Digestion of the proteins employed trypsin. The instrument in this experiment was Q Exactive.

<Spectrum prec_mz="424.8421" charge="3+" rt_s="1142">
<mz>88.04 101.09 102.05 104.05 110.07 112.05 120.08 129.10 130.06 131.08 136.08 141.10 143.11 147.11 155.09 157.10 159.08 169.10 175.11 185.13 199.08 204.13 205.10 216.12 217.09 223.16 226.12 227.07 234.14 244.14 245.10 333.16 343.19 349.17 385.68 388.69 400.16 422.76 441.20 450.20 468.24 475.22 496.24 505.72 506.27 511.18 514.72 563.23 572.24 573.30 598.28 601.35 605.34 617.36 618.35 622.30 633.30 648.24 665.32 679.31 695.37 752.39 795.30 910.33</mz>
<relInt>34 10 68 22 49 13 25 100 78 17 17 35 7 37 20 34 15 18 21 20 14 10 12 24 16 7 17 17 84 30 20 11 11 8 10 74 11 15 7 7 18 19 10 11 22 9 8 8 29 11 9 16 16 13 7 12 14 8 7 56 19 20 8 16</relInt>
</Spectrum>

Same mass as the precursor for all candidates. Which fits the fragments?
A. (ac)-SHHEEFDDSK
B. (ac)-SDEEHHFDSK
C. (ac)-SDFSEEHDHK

Answer: B ((ac)-SDEEHHFDSK).

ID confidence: high, 99%
Fragment matches:
88.04 → immonium D
110.07 → immonium H
120.08 → immonium F
129.10 → y1-H2O
147.11 → y1
227.07 → b2-H2O
234.14 → y2
349.17 → y3
385.68 → y6++
400.16 → int HFD
441.20 → y7-H2O++
450.20 → y7++
496.24 → y4
505.72 → y8-H2O++
511.18 → b8-H2O++
514.72 → y8++
563.23 → y9-H2O++
572.24 → y9++
633.30 → y5